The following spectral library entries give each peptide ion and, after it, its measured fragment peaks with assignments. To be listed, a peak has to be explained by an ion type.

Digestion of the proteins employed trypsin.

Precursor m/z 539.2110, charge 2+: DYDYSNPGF
120.0805 [100] [immonium F]
136.0753 [41] [immonium Y]
166.0864 [28] [y1]
223.1072 [13] [y2]
279.0951 [15] [b2]
320.1607 [36] [y3]
394.1244 [14] [b3]
503.2232 [43] [y5-H2O]
521.2371 [20] [y5]
Chance of being right: 99%

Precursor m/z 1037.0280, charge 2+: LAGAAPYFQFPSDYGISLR
120.0804 [5] [immonium F]
136.0746 [10] [immonium Y]
175.1185 [5] [y1]
200.1036 [11] [internal-AGA]
271.1426 [18] [internal-AGAA]
276.1347 [5] [internal-FQ]
285.1928 [9] [a4]
313.1874 [14] [b4]
356.2274 [12] [a5]
375.2356 [6] [y3]
384.2249 [6] [b5]
408.1956 [11] [internal-PYF]
536.2504 [14] [internal-PYFQ]
545.3428 [5] [y5]
683.3171 [10] [internal-PYFQF]
708.4056 [28] [y6]
910.4641 [5] [y8]
1007.5162 [100] [y9]
1154.5848 [53] [y10]
1265.6191 [11] [y11-NH3]
1282.6438 [29] [y11]
1429.7131 [29] [y12]
1592.7787 [9] [y13]
1689.8251 [56] [y14]
1760.8696 [3] [y15]
Chance of being right: 99%

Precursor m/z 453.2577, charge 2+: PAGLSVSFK
120.0805 [19] [immonium F]
130.0850 [13] [y1-NH3]
141.1020 [67] [a2]
147.1125 [23] [y1]
169.0970 [30] [b2]
183.1143 [1] [internal-LS-H2O]
201.1233 [9] [internal-LS]
207.1131 [3] [internal-SF-CO]
226.1189 [20] [b3]
235.1073 [2] [internal-SF]
240.1341 [4] [internal-GLS-H2O]
256.1293 [3] [internal-SVS-H2O]
258.1449 [5] [internal-GLS]
274.1419 [4] [internal-SVS]
276.1710 [2] [y2-H2O]
294.1807 [18] [y2]
329.1806 [3] [internal-AGLS]
339.2027 [10] [b4]
381.2137 [34] [y3]
426.2367 [7] [b5]
480.2825 [9] [y4]
567.3142 [24] [y5]
594.3207 [3] [b7-H2O]
719.4102 [3] [y7-H2O]
737.4186 [73] [y7]
790.4469 [5] [y8-H2O]
808.4561 [100] [y8]
Chance of being right: 99%